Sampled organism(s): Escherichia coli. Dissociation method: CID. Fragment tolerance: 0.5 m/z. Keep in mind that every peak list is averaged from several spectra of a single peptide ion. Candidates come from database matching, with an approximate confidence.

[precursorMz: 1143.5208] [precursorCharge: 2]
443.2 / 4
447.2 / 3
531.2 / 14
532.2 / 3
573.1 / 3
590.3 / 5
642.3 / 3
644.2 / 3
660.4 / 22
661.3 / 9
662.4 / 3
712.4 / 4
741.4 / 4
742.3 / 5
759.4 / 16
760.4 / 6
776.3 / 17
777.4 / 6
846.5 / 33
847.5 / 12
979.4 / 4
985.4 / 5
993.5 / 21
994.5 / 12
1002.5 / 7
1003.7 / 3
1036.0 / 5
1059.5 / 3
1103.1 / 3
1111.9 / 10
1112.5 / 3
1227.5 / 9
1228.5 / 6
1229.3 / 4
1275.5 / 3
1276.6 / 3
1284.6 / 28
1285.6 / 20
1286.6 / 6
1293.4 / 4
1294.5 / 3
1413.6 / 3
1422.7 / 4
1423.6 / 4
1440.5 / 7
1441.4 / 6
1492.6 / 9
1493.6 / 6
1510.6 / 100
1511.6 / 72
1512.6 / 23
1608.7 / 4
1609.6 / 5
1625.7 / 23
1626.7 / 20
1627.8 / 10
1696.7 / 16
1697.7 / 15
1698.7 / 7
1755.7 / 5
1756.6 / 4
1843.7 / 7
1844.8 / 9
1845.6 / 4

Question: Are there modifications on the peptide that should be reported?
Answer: Yes, it is modified: oxidation on M5.

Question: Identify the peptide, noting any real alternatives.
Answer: {"TNNLM[Oxidation]ADPEGSFFSVEGGEIR": "high, 99%"}

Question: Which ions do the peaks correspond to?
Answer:
| m/z | ion |
|---|---|
| 443.2 | b4 |
| 531.2 | y5 |
| 532.2 | y5 iso1 |
| 573.1 | b5-NH3 |
| 590.3 | b5 |
| 642.3 | y6-H2O |
| 644.2 | b6-NH3 |
| 660.4 | y6 |
| 661.3 | b6 |
| 662.4 | b6 iso1 |
| 741.4 | y7-H2O |
| 742.3 | y7-NH3 |
| 759.4 | y7 |
| 760.4 | y7 iso1 |
| 776.3 | b7 |
| 777.4 | b7 iso1 |
| 846.5 | y8 |
| 847.5 | y8 iso1 |
| 985.4 | b9-NH3 |
| 993.5 | y9 |
| 994.5 | y9 iso1 |
| 1002.5 | b9 |
| 1036.0 | y19^2 |
| 1059.5 | b10 |
| 1227.5 | y11 |
| 1228.5 | y11 iso1 |
| 1275.5 | b12-H2O |
| 1284.6 | y12 |
| 1285.6 | y12 iso1 |
| 1293.4 | b12 |
| 1294.5 | b12 iso1 |
| 1413.6 | y13 |
| 1422.7 | b13-H2O |
| 1440.5 | b13 |
| 1441.4 | b13 iso1 |
| 1492.6 | y14-H2O |
| 1510.6 | y14 |
| 1511.6 | y14 iso1 |
| 1609.6 | b15-NH3 |
| 1625.7 | y15 |
| 1626.7 | b15 |
| 1627.8 | b15 iso1 |
| 1696.7 | y16 |
| 1697.7 | y16 iso1 |
| 1755.7 | b16 |
| 1756.6 | b16 iso1 |
| 1843.7 | y17 |
| 1844.8 | y17 iso1 |

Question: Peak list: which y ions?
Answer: y5, y6, y7, y8, y9, y11, y12, y13, y14, y15, y16, y17 and y19.

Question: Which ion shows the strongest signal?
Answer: The ion y14 accounts for m/z 1510.6: the last 14 residues (PEGSFFSVEGGEIR), charge 1+.